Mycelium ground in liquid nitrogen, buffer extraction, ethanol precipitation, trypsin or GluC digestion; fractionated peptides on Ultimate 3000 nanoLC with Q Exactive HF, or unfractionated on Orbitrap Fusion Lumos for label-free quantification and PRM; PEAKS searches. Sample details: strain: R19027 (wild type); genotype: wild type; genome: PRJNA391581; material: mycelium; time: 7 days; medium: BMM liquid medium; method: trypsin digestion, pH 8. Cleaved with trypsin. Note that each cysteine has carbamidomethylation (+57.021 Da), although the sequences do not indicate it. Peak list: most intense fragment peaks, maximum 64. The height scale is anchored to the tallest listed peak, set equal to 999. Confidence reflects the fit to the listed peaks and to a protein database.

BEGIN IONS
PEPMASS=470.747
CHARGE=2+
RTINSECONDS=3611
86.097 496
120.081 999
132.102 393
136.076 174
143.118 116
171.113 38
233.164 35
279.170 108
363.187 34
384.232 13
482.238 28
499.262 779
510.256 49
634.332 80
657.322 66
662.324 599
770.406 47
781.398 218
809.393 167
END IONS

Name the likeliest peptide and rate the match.
RGLGDYFL, 99%

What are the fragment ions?
immonium L/I	86.10
immonium F	120.08
y1	132.10
immonium Y	136.08
y2	279.17
b4	384.23
b5-17	482.24
b5	499.26
a6	634.33
b6	662.32
a7	781.40
b7	809.39
Probable co-eluting peptide: GLLFFSEK, charge 2, m/z 470.76; its peaks: b2 171.11, y3 363.19, y4 510.26, y5 657.32, y6 770.41